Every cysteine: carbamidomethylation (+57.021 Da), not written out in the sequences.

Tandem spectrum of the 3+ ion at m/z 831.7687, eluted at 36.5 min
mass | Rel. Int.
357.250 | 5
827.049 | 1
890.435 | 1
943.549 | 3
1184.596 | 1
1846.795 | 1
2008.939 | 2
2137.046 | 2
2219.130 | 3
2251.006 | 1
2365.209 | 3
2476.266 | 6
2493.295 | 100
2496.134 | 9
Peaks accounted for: 357.250 [y3], 943.549 [y8], 2365.209 [y21], 2008.939 [b18], 2137.046 [b19], 2493.295 [precursor]
Matches: {"KFDMSVSELAEANKLDTEKPLK": "60%"}

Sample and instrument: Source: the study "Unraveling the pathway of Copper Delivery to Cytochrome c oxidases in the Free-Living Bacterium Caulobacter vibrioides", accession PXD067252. This sample is of Caulobacter vibrioides NA1000 origin. Conditions of this sample: strain: NA1000; material: whole cells. Proteins were digested with trypsin. MS/MS acquired on timsTOF Pro.